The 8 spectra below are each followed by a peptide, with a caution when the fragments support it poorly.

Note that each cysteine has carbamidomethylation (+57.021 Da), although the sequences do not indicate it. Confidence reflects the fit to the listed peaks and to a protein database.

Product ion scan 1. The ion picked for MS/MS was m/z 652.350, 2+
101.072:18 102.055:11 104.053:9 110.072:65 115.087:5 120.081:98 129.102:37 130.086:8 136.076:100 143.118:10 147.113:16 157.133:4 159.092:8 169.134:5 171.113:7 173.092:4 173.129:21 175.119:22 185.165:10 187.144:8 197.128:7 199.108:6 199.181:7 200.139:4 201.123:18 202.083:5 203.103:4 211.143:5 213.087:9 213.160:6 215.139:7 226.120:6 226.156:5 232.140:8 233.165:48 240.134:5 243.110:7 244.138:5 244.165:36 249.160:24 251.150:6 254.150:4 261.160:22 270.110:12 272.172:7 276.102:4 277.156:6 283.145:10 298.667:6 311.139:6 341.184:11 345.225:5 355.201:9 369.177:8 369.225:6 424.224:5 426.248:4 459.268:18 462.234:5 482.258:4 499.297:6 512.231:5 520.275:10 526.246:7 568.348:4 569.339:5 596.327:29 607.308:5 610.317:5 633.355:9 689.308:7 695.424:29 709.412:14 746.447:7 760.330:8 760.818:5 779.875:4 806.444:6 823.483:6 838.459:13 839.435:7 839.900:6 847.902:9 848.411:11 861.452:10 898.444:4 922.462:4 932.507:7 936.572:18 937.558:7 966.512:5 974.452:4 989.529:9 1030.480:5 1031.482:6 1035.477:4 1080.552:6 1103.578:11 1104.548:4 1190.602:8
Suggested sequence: LSNGADILFEPK (0.99)
Theoretical neutral mass: 1302.6820 Da
Explained intensity: 28%
Cleavages seen: 9 of 11
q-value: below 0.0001
Protein's organism: Homo sapiens
Explained peaks: [(120.08, "imm(F)"), (129.10, "y1-H2O"), (244.17, "y2"), (173.13, "a2"), (201.12, "b2"), (147.11, "y1"), (102.06, "imm(E)"), (1103.58, "y10"), (520.28, "y4"), (633.36, "y5"), (355.20, "y3-H2O"), (989.53, "y9"), (130.09, "y1-NH3"), (1190.60, "y11"), (243.11, "int. NGA"), (746.45, "y6"), (932.51, "y8"), (226.16, "y2-H2O")]

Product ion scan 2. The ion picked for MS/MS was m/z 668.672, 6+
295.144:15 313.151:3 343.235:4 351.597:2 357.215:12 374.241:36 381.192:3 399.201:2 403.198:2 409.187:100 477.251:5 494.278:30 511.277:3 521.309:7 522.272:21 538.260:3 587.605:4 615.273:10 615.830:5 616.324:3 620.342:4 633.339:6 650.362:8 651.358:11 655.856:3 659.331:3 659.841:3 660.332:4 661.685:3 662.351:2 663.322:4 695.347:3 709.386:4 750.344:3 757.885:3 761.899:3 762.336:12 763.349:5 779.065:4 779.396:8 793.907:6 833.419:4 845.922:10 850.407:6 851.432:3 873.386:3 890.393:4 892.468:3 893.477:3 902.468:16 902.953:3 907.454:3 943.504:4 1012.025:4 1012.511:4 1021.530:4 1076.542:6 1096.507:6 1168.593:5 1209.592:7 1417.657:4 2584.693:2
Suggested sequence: DVNDTGSFKPPEVASKPSGAPIIGPKPTSQNQFSEHDK (0.60)
Explained peaks: [(762.34, "y6"), (615.27, "y5"), (779.40, "y22^3 isotope"), (850.41, "y15^2"), (1012.03, "y18^2"), (890.39, "y7"), (1417.66, "y12"), (779.07, "y22^3"), (907.45, "y26^3"), (873.39, "y7-NH3"), (381.19, "y3-H2O"), (399.20, "y3")]

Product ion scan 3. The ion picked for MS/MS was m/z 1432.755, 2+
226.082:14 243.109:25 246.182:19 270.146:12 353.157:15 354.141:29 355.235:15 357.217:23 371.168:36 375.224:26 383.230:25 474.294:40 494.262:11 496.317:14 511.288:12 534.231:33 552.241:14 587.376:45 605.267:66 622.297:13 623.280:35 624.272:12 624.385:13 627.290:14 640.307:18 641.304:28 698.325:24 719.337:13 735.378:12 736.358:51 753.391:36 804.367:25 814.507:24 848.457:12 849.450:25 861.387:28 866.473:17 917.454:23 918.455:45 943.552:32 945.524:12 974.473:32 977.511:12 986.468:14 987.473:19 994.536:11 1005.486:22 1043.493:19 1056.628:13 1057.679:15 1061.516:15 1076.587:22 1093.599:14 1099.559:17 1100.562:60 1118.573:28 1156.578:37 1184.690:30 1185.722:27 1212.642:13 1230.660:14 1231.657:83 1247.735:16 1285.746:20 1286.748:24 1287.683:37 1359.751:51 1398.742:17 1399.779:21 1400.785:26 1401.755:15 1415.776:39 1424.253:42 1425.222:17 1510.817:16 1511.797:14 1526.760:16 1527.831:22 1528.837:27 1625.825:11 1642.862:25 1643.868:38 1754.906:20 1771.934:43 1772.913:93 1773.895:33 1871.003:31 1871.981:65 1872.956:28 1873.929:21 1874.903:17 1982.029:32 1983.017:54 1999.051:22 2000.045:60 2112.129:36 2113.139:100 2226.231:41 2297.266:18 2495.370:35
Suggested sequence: QNQPTAIIQVEDQNTGAIENIIVEVK (0.99)
Theoretical neutral mass: 2863.4927 Da
Explained intensity: 45%
Cleavages seen: 19 of 25
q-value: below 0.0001
Protein's organism: Homo sapiens
Explained peaks: [(1983.02, "y18-NH3 isotope"), (736.36, "b7-NH3"), (587.38, "y5"), (1771.93, "y16"), (1424.25, "prec-NH3^2"), (474.29, "y4"), (1643.87, "y15 isotope"), (371.17, "b3"), (2112.13, "y19"), (753.39, "b7"), (623.28, "b6-NH3"), (943.55, "y8"), (1982.03, "y18-NH3"), (1871.00, "y17"), (1184.69, "y11"), (354.14, "b3-NH3"), (1528.84, "y14 isotope"), (1400.79, "y13 isotope"), (375.22, "y3"), (383.23, "int. PTAI"), (243.11, "b2"), (1642.86, "y15"), (849.45, "b8-NH3"), (1286.75, "y12 isotope"), (814.51, "y7"), (357.22, "y3-H2O"), (1076.59, "b10-NH3"), (1527.83, "y14"), (1999.05, "y18"), (1399.78, "y13"), (1285.75, "y12"), (1754.91, "y16-NH3"), (246.18, "y2"), (640.31, "b6"), (866.47, "b8"), (1510.82, "y14-NH3"), (353.16, "b3-H2O"), (355.24, "int. IIQ"), (552.24, "b5-NH3"), (496.32, "int. PTAII"), (1093.60, "b10"), (226.08, "b2-NH3"), (622.30, "b6-H2O"), (1056.63, "y9"), (977.51, "b9-NH3"), (848.46, "b8-H2O"), (270.15, "int. PTA"), (735.38, "b7-H2O"), (994.54, "b9"), (1625.83, "y15-NH3")]

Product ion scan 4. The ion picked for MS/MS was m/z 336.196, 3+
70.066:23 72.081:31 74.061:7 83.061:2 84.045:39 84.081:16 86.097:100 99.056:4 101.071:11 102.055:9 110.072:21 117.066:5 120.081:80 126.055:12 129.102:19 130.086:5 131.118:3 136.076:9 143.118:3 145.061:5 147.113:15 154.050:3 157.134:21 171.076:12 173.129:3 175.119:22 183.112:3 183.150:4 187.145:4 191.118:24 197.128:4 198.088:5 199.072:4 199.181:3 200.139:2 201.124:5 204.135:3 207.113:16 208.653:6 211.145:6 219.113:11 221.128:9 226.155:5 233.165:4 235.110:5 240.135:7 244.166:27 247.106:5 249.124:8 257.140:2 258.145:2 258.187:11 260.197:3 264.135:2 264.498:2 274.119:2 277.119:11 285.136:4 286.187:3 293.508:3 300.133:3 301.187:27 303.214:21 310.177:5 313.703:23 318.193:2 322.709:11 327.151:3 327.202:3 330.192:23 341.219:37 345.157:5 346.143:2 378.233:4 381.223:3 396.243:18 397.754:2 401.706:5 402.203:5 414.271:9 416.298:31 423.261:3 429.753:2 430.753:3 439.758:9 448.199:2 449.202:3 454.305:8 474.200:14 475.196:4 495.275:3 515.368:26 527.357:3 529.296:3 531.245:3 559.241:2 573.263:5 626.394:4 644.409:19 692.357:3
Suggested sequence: QSFEVLKR (0.99)
Theoretical neutral mass: 1005.5607 Da
Explained intensity: 56%
Cleavages seen: 7 of 7
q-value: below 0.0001
Protein's organism: Homo sapiens
Explained peaks: [(86.10, "imm(L/I)"), (120.08, "imm(F)"), (84.05, "imm(E-H2O)"), (72.08, "imm(V)"), (416.30, "y3"), (515.37, "y4"), (330.19, "prec-H2O^3"), (313.70, "y5-H2O^2"), (175.12, "y1"), (303.21, "y2"), (644.41, "y5"), (396.24, "y6^2"), (84.08, "imm(K-NH3)"), (207.11, "int. SF-CO"), (474.20, "b4-H2O"), (101.07, "a1"), (258.19, "y4^2"), (277.12, "int. FE"), (322.71, "y5^2"), (102.06, "imm(E)"), (439.76, "y7^2"), (249.12, "int. FE-CO"), (208.65, "y3^2"), (198.09, "b2-H2O"), (573.26, "b5-H2O"), (345.16, "b3-H2O"), (235.11, "int. SF"), (626.39, "y5-H2O"), (199.07, "b2-NH3"), (286.19, "y2-NH3"), (430.75, "y7-H2O^2"), (293.51, "y7^3"), (264.50, "y6^3"), (346.14, "b3-NH3"), (200.14, "y3-NH3^2")]

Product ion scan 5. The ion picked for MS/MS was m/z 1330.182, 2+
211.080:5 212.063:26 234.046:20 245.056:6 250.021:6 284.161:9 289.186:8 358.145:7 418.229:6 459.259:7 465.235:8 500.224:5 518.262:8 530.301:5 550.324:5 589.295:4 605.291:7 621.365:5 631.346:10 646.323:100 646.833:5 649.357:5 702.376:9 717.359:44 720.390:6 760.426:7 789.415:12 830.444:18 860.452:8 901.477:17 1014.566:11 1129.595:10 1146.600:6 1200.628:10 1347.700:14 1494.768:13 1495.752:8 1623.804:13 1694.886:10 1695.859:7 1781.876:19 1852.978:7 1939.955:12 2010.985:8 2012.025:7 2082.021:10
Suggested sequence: TSLYLAASASAEFFADIALAPMEAAK (0.99)
Theoretical neutral mass: 2658.3251 Da
Explained intensity: 71%
Cleavages seen: 17 of 25
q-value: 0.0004
Protein's organism: Homo sapiens
Explained peaks: [(646.32, "y6"), (717.36, "y7"), (1781.88, "y17"), (830.44, "y8"), (901.48, "y9"), (1347.70, "y13"), (1494.77, "y14"), (1623.80, "y15"), (789.42, "b8-H2O"), (1939.96, "y19"), (1014.57, "y10"), (1129.60, "y11"), (2082.02, "y21"), (631.35, "b6-H2O"), (1200.63, "y12"), (284.16, "b3-H2O"), (702.38, "b7-H2O"), (860.45, "b9-H2O"), (465.24, "b4"), (2010.99, "y20"), (289.19, "y3"), (358.15, "int. PME"), (720.39, "b7"), (418.23, "y4"), (621.37, "a6"), (649.36, "b6")]

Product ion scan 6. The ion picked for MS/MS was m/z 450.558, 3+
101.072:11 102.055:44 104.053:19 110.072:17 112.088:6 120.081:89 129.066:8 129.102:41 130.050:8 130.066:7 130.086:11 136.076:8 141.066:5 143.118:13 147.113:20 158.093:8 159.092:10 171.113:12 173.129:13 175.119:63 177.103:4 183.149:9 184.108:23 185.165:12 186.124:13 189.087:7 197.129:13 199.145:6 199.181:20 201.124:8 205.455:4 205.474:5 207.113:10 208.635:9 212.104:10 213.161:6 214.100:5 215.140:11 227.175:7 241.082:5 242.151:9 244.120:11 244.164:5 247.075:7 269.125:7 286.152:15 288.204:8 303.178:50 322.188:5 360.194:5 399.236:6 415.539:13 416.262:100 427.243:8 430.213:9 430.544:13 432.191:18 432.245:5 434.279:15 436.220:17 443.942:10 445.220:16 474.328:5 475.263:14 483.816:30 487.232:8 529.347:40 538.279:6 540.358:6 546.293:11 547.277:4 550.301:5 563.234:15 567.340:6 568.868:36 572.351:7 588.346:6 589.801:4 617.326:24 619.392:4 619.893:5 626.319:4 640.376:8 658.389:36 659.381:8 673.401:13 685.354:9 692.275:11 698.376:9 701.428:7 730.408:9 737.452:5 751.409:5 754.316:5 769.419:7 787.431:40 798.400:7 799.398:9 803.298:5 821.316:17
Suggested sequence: GKMDMEEIIQR (0.99)
Theoretical neutral mass: 1348.6479 Da
Explained intensity: 38%
Cleavages seen: 8 of 10
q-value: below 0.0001
Protein's organism: Homo sapiens
Explained peaks: [(416.26, "y3"), (175.12, "y1"), (303.18, "y2"), (102.06, "imm(E)"), (529.35, "y4"), (787.43, "y6"), (658.39, "y5"), (104.05, "imm(M)"), (432.19, "b4"), (821.32, "b7"), (286.15, "y2-NH3"), (563.23, "b5"), (186.12, "b2"), (692.28, "b6"), (101.07, "imm(Q)"), (208.64, "y3^2"), (158.09, "y1-NH3"), (640.38, "y5-H2O"), (769.42, "y6-H2O"), (399.24, "y3-NH3"), (112.09, "imm(R-NH3)")]

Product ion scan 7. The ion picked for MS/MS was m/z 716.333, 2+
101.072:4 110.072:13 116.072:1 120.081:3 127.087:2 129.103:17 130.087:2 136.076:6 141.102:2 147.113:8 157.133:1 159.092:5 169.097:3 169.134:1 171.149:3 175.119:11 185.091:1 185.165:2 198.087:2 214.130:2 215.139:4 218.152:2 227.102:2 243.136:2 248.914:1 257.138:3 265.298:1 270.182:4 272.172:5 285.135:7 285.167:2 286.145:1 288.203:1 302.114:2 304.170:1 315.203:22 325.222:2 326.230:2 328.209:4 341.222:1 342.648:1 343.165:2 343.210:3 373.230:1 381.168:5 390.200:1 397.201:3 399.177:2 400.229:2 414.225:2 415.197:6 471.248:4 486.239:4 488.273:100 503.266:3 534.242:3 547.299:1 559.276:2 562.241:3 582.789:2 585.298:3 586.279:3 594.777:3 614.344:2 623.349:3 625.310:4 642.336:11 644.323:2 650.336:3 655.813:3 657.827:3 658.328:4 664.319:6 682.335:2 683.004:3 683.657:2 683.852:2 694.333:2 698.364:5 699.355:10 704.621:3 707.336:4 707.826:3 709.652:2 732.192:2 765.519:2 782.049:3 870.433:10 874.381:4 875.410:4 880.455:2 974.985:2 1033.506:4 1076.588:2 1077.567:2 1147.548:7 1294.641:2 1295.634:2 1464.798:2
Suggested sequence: HFNYPSTPPSER (0.90)
Theoretical neutral mass: 1430.6579 Da
Explained intensity: 19%
Cleavages seen: 5 of 11
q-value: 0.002
Protein's organism: Homo sapiens
Explained peaks: [(110.07, "imm(H)"), (175.12, "y1"), (870.43, "y8"), (1147.55, "y10"), (285.14, "b2"), (136.08, "imm(Y)"), (381.17, "b3-H2O"), (707.34, "prec-H2O^2"), (1033.51, "y9"), (120.08, "imm(F)"), (707.83, "prec-NH3^2"), (257.14, "a2"), (562.24, "b4"), (585.30, "y5"), (399.18, "b3")]

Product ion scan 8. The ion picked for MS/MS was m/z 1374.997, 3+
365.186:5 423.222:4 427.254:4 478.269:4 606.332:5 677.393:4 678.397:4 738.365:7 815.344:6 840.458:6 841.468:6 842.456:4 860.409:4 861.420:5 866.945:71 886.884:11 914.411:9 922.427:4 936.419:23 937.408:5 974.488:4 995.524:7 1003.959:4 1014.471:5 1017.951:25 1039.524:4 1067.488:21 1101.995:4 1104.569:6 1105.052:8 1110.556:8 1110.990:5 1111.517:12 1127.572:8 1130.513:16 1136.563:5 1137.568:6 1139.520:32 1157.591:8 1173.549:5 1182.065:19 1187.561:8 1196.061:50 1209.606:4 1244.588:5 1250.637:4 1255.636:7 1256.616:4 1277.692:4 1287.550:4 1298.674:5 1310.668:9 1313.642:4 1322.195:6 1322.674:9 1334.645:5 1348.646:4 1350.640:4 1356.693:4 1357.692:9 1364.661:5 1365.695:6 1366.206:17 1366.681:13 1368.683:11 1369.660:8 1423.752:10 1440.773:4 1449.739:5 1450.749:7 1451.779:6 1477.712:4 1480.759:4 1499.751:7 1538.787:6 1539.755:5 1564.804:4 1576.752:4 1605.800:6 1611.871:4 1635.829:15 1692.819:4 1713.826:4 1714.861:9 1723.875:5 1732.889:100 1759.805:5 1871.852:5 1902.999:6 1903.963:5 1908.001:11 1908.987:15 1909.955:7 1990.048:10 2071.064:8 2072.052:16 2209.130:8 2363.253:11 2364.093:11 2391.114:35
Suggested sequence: AESGWFHVEEDRNTNVYVSGLPPDITVDEFIQLMSK (0.99)
Theoretical neutral mass: 4121.9681 Da
Explained intensity: 58%
Cleavages seen: 20 of 35
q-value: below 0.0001
Protein's organism: Homo sapiens
Explained peaks: [(1732.89, "y15"), (866.95, "y15^2"), (1196.06, "b21^2"), (2391.11, "b21"), (1139.52, "b20^2"), (1017.95, "b17^2"), (936.42, "b16^2"), (1067.49, "b18^2"), (1130.51, "b20-H2O^2"), (2072.05, "y19-NH3"), (1635.83, "y14"), (886.88, "b15^2"), (1990.05, "y18"), (1423.75, "y12"), (1310.67, "y11"), (914.41, "b8"), (1714.86, "y15-H2O"), (1110.56, "y9"), (1187.56, "b21-NH3^2"), (2071.06, "y19-H2O"), (995.52, "y8"), (1909.96, "y33-NH3^2"), (815.34, "b7"), (1903.00, "y17"), (1538.79, "y13"), (1244.59, "b22^2"), (1110.99, "b19^2"), (606.33, "y5"), (365.19, "y3"), (1871.85, "b16"), (1102.00, "b19-H2O^2"), (1209.61, "y10"), (478.27, "y4"), (1350.64, "b24^2"), (1287.55, "b11"), (423.22, "int. LPPD")]

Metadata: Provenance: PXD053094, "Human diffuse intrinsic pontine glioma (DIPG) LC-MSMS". The sample originates from Homo sapiens. Whole-cell lysates of DIPG cells immunoprecipitated with anti-Flag affinity gel, eluates run on SDS-PAGE, Coomassie-stained bands excised, in-gel digested and analysed by LC-MS/MS on a Q Exactive HF; database search against human UniProt at 1% FDR. Experimental condition: material: anti-Flag immunoprecipitate from whole-cell lysate; extract: Flag affinity pull-down, SDS-PAGE gel bands. The protease used was trypsin. Spectra were recorded on Q Exactive HF using HCD fragmentation.